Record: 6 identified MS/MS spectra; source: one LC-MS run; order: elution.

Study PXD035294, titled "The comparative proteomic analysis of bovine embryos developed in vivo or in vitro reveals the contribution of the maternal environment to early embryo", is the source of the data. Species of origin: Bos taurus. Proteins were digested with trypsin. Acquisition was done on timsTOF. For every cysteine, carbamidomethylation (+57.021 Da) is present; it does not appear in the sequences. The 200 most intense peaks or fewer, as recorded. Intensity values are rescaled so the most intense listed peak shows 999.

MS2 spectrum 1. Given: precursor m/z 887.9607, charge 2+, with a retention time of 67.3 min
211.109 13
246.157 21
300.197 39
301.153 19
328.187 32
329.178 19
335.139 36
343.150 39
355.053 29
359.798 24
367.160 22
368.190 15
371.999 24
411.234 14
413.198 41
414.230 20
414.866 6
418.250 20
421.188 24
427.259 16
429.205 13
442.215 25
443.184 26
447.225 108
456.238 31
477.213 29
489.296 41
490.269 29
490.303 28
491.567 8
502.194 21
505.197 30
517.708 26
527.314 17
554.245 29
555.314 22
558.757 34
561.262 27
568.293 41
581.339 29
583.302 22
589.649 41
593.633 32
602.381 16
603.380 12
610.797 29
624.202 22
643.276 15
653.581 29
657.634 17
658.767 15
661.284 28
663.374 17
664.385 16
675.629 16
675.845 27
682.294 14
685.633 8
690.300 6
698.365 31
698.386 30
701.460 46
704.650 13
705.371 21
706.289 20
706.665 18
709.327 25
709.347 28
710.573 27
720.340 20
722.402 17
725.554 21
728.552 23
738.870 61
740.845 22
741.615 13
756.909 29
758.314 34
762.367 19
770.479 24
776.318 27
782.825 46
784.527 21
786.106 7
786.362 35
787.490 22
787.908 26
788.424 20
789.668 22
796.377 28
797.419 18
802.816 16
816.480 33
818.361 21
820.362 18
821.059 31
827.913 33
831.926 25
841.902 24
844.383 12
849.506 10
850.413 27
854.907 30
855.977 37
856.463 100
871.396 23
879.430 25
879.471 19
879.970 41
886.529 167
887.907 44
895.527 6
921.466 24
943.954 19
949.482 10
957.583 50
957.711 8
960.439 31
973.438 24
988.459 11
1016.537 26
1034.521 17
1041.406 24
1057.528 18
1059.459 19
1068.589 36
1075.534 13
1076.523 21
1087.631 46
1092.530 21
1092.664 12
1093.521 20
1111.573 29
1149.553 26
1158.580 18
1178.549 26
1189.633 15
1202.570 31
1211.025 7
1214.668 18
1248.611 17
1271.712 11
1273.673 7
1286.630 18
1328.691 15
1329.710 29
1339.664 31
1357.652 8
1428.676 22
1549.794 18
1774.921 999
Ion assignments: b3 = 300.20, b4-H2O = 429.21, b4 = 447.23, y5 = 489.30, y5 M+1 = 490.30, b6 = 561.26, y6 = 602.38, y6 M+1 = 603.38, b7 = 690.30, y7 = 701.46, y16++ = 787.91, b8 = 818.36, b9-H2O = 871.40, prec-NH3++ = 879.47, prec-NH3++ M+1 = 879.97, y10 = 957.58, b10 = 960.44, y11-NH3 = 1068.59, y12 = 1214.67, y13 = 1271.71, b13 = 1286.63, y14 = 1328.69, b14-H2O = 1339.66, b14 = 1357.65, prec = 1774.92
Putative peptide: ISVM[+15.9949]GGEQAANVLATVAK (90%)
PTMs: oxidation on M4
Calculated monoisotopic mass: 1773.9295 Da
Mass error: -12.7 ppm
Protein's organism: Bos taurus

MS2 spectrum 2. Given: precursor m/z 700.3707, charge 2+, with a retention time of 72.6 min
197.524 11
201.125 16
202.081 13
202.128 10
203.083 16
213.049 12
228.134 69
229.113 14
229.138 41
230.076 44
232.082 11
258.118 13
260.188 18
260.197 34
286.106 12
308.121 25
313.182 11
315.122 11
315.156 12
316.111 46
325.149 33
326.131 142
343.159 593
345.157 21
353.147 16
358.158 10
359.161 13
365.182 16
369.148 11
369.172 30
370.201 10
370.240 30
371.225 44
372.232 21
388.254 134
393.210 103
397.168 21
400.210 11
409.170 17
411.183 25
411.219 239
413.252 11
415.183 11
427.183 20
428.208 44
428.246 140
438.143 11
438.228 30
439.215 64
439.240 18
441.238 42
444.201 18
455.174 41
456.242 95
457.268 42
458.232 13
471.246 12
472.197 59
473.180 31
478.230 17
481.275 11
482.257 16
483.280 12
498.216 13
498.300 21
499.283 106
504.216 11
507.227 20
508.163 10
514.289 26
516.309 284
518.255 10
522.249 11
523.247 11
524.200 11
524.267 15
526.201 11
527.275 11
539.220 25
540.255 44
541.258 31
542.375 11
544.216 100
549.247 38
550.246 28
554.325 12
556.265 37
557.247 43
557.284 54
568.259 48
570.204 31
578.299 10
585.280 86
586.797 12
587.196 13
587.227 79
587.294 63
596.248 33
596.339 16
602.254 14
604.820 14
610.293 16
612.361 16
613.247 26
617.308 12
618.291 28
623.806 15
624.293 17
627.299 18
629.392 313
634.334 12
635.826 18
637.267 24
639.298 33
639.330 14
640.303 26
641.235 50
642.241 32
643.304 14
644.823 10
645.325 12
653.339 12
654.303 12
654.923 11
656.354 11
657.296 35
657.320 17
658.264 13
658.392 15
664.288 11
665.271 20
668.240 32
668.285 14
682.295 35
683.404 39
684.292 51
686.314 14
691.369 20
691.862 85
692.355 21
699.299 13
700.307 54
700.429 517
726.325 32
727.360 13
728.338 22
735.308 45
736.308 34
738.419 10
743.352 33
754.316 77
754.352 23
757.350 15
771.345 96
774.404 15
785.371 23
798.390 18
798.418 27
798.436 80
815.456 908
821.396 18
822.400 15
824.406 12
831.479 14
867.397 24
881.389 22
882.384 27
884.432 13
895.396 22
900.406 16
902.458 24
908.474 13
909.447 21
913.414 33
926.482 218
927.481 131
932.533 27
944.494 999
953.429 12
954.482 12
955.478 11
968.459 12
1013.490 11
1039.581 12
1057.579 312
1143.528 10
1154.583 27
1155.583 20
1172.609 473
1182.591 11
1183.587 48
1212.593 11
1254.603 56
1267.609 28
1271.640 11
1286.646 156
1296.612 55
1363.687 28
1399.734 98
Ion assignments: b2 = 228.13, int. ALQ = 313.18, b3-H2O = 325.15, b3-NH3 = 326.13, b3 = 343.16, int. DLE = 358.16, int. LQK = 370.24, a4 = 428.25, b4-H2O = 438.23, b4-NH3 = 439.22, b4 = 456.24, int. NDLE = 472.20, a5 = 557.28, b5-NH3 = 568.26, y10-NH3++ = 578.30, b5 = 585.28, prec-H2O++ = 691.37, prec-NH3++ = 691.86, b7 = 785.37, y7-NH3 = 798.44, y7 = 815.46, y8-H2O = 926.48, y8-H2O M+1 = 927.48, y8 = 944.49, y9-H2O = 1039.58, y9 = 1057.58, b10 = 1154.58, b10 M+1 = 1155.58, y10 = 1172.61, y11 = 1286.65, prec = 1399.73
Putative peptide: LNDLEEALQKAR (90%)
PTMs: none
Calculated monoisotopic mass: 1398.7467 Da
Mass error: -14.2 ppm
Protein's organism: Bos taurus

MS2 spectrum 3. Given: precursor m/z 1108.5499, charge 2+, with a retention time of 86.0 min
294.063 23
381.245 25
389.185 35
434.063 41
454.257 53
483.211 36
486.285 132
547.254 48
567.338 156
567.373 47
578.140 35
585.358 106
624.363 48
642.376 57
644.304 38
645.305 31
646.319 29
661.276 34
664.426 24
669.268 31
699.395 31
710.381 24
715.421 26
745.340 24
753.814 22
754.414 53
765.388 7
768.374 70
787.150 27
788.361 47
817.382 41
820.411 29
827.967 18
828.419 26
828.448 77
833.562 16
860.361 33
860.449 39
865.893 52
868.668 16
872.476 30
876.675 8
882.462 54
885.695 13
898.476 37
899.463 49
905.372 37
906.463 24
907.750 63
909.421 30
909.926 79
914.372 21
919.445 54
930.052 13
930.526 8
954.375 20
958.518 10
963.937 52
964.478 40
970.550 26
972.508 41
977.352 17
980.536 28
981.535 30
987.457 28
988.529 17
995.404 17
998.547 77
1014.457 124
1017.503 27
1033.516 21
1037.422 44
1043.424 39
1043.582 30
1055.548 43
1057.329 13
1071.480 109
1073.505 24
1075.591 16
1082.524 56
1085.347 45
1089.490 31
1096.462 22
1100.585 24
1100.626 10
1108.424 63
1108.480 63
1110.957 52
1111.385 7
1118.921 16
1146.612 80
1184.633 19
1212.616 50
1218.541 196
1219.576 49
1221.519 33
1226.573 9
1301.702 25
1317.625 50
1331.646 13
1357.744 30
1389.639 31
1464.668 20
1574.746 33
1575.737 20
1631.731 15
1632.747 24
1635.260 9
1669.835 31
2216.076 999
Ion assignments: b4-H2O = 381.25, b5 = 486.29, y4 = 547.25, b6-H2O = 567.34, b6 = 585.36, b7-H2O = 624.36, b7 = 642.38, y5 = 644.30, y5 M+1 = 645.31, y7 = 788.36, b9 = 828.45, y17++ = 865.89, b10 = 899.46, y18++ = 909.42, a11 = 970.55, b11-H2O = 980.54, b11-H2O M+1 = 981.54, b11 = 998.55, y9 = 1014.46, y10 = 1071.48, b13-H2O = 1184.63, y11 = 1218.54, y12 = 1317.63, y16 = 1631.73, y16 M+1 = 1632.75, b18 = 1669.84, prec = 2216.08
Putative peptide: TALLSVGADAVFGPEGSPWEGR (99%)
PTMs: none
Calculated monoisotopic mass: 2215.0909 Da
Mass error: -2.6 ppm
Protein's organism: Bos taurus

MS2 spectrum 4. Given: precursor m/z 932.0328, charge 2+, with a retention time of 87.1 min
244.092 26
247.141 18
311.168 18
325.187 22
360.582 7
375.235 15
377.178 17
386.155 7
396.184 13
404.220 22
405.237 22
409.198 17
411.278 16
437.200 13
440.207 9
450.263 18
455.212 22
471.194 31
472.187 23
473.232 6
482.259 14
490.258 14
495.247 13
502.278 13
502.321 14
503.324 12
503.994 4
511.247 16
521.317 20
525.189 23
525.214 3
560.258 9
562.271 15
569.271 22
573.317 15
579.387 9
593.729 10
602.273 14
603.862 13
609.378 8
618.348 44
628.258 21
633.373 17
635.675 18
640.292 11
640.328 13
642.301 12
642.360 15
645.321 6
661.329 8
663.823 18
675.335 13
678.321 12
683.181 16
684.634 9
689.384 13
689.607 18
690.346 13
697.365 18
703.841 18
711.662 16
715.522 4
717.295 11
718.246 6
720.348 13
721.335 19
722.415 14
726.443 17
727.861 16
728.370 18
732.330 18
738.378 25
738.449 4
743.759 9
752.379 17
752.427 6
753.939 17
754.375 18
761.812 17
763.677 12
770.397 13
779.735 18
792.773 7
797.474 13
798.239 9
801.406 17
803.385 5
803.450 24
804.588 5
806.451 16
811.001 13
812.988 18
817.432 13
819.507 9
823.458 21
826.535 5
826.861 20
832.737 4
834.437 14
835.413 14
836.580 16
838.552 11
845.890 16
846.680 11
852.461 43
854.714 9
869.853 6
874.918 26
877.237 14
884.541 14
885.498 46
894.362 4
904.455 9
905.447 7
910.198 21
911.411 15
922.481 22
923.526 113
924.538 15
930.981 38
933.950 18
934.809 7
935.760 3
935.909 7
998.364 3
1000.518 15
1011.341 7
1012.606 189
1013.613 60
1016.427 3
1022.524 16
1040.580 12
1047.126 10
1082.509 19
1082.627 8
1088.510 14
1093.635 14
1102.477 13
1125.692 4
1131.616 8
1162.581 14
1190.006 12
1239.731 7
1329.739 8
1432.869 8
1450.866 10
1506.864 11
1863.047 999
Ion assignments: b3 = 244.09, b5-H2O = 396.18, b6 = 511.25, y5 = 618.35, y6 = 689.38, b8-H2O = 720.35, b8-NH3 = 721.34, b8 = 738.38, y14++ = 753.94, b9-NH3 = 834.44, prec-NH3++ = 923.53, y9 = 1012.61, y9 M+1 = 1013.61, y10 = 1125.69, y11 = 1239.73, y14 = 1506.86, prec = 1863.05
Putative peptide: EGGLGPLNIPLLADVTRK (90%)
PTMs: none
Calculated monoisotopic mass: 1862.0625 Da
Mass error: -6.2 ppm
Protein's organism: Bos taurus

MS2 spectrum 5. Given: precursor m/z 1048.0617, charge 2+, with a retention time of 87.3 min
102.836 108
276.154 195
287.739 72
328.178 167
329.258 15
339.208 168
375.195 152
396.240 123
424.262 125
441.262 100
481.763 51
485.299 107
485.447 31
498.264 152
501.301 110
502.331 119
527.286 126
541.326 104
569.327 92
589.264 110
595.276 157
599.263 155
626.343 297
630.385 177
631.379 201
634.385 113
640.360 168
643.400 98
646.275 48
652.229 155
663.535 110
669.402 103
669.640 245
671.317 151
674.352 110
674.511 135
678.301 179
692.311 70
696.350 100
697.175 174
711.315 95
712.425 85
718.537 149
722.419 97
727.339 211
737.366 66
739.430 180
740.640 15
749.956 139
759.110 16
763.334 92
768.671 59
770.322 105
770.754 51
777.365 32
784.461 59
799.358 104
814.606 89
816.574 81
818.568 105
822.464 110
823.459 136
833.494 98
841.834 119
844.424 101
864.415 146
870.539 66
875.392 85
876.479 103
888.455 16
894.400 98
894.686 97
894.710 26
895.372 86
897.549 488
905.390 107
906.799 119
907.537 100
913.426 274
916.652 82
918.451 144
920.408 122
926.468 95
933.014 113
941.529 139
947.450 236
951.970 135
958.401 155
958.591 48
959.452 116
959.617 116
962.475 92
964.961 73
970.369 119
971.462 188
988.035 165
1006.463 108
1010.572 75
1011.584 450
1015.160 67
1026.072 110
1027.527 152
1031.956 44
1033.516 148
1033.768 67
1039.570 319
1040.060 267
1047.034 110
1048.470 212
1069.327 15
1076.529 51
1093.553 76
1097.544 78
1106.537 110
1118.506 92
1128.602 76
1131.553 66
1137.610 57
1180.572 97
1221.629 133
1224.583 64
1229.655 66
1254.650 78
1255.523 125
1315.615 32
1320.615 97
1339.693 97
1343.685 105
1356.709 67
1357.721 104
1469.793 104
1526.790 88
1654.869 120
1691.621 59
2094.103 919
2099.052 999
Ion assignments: b3 = 328.18, b4 = 441.26, y4-NH3 = 485.30, y4 = 502.33, b5 = 569.33, b6 = 626.34, y5 = 630.39, b7-NH3 = 722.42, b7 = 739.43, b8-H2O = 822.46, b8-NH3 = 823.46, y8 = 897.55, y9 = 1011.58, prec-NH3++ = 1039.57, b11-H2O = 1180.57, y12-NH3 = 1339.69, y12 = 1356.71, y12 M+1 = 1357.72, y13 = 1469.79, y14 = 1526.79, y15 = 1654.87
Putative peptide: DVLIQGLTDENPGLQLTIR (90%)
PTMs: none
Calculated monoisotopic mass: 2094.1321 Da
Mass error: -11.1 ppm
Protein's organism: Bos taurus

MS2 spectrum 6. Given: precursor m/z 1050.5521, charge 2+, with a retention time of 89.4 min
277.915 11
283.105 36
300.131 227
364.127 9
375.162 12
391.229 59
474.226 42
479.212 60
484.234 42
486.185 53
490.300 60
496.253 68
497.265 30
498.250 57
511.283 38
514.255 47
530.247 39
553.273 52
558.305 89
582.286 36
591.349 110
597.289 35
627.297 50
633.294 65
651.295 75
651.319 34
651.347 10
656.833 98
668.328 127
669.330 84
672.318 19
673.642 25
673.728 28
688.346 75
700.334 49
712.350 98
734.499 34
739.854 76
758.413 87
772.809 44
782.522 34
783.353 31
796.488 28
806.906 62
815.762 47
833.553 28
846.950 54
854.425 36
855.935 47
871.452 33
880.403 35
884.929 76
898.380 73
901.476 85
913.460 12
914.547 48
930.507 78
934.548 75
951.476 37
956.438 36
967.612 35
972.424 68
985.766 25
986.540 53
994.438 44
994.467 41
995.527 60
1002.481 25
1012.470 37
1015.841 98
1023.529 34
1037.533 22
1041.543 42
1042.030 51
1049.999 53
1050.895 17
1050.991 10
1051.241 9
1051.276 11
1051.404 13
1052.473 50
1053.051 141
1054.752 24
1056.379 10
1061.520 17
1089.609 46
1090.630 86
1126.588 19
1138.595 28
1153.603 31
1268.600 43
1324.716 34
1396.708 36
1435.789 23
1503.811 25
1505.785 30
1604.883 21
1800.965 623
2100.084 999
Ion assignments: b3-NH3 = 283.11, b3 = 300.13, y3 = 391.23, b5-NH3 = 479.21, int. PVTAD = 484.23, y4 = 490.30, b5 = 496.25, y5 = 591.35, b6 = 597.29, b7-NH3 = 651.32, b7 = 668.33, b7 M+1 = 669.33, b8 = 783.35, b9 = 898.38, b10-NH3 = 994.44, prec-H2O++ = 1041.54, prec-NH3++ = 1042.03, y11 = 1089.61, b13 = 1268.60, y15 = 1503.81, y18 = 1800.97, prec = 2100.08
Putative peptide: NGQPVTADDLGVTGALTVLMK (90%)
PTMs: none
Calculated monoisotopic mass: 2099.0933 Da
Mass error: -1.7 ppm
Protein's organism: Bos taurus